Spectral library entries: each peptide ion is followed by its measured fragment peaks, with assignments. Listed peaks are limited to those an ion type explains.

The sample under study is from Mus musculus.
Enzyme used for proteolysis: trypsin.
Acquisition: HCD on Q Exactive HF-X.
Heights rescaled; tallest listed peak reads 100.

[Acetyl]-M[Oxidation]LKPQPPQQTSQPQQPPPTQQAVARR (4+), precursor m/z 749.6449
{1106.5668, 5%} [b9] {1009.5273, 6%} [y18 2+] {1001.0145, 6%} [y18-NH3 2+] {985.4781, 8%} [b17 2+] {978.5105, 9%} [b8]
{945.4905, 9%} [y17 2+] {936.9835, 6%} [b16 2+] {895.4638, 13%} [y16 2+ isotope] {894.9664, 10%} [y16 2+] {851.4512, 7%} [y15 2+]
{842.9474, 10%} [y15-NH3 2+] {787.4300, 100%} [y14 2+] {780.7438, 17%} [y21 3+] {753.3901, 6%} [b6] {674.8702, 10%} [y12 2+]
{666.3622, 6%} [y12-NH3 2+] {656.3450, 36%} [b5] {639.3143, 6%} [b5-NH3] {610.8480, 46%} [y11 2+] {604.3067, 5%} [b10 2+]
{562.3170, 9%} [y10 2+] {553.7884, 6%} [b9 2+] {525.6232, 11%} [y14 3+ isotope] {525.2896, 7%} [y14 3+] {431.2325, 5%} [b3]
{354.1775, 9%} [internal PQQ] {323.1697, 4%} [internal PQP] {303.1353, 5%} [b2]
Est. probability: 99%

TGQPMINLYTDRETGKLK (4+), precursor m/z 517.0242
{841.4451, 16%} [y14 2+] {775.9289, 30%} [y13 2+] {767.4151, 17%} [y13-NH3 2+] {742.3517, 14%} [b7] {719.3903, 78%} [y12 2+]
{710.8795, 31%} [y12-NH3 2+] {662.3669, 48%} [y11 2+] {605.8257, 100%} [y10 2+] {596.8205, 16%} [y10-H2O 2+] {593.6556, 12%} [y15 3+]
{524.2942, 72%} [y9 2+] {515.2242, 44%} [b5] {456.2252, 14%} [internal PMIN] {428.2862, 16%} [y4-NH3] {416.2548, 13%} [y7 2+]
{384.1892, 34%} [b4] {342.1839, 10%} [internal PMI] {287.1347, 39%} [b3] {260.1964, 41%} [y2] {159.0766, 88%} [b2]
{147.1127, 43%} [y1]
Est. probability: 99%

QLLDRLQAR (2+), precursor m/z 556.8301
{854.4839, 11%} [y7-NH3] {741.4035, 5%} [y6-NH3] {548.3212, 93%} [precursor-NH3 2+] {547.8253, 75%} [precursor-H2O 2+] {487.3018, 8%} [y4]
{322.2036, 41%} [y5 2+] {246.1563, 4%} [y2] {242.1494, 10%} [b2] {224.1401, 5%} [b2-H2O] {214.1547, 13%} [a2]
{175.1190, 38%} [y1] {158.0925, 6%} [y1-NH3] {112.0873, 9%} [R-NH3 immonium] {101.0715, 22%} [a1] {86.0970, 100%} [L/I immonium]
{84.0450, 22%} [Q-NH3 immonium]
Est. probability: 95%

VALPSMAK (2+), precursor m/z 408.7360
{717.3908, 3%} [y7] {646.3589, 8%} [y6] {533.2745, 36%} [y5] {515.2650, 2%} [y5-H2O] {436.2203, 6%} [y4]
{429.2136, 2%} [internal LPSM] {387.1709, 11%} [internal PSMA] {349.1886, 7%} [y3] {323.6831, 3%} [y6 2+] {316.1317, 11%} [internal PSM]
{298.1217, 7%} [internal PSM-H2O] {267.1394, 11%} [y5 2+] {218.1497, 9%} [y2] {211.1437, 4%} [internal LP] {201.1220, 2%} [y2-NH3]
{185.0918, 4%} [internal PS] {183.1496, 3%} [internal LP-CO] {171.1126, 57%} [b2] {167.0812, 3%} [internal PS-H2O] {157.0970, 2%} [internal PS-CO]
{147.1127, 23%} [y1] {143.1180, 37%} [a2] {130.0862, 10%} [y1-NH3] {129.1023, 25%} [y1-H2O] {86.0969, 100%} [L/I immonium]
{84.0813, 15%} [K-NH3 immonium] {72.0814, 64%} [V immonium] {70.0658, 19%} [P immonium] {60.0452, 3%} [S immonium]
Est. probability: 99%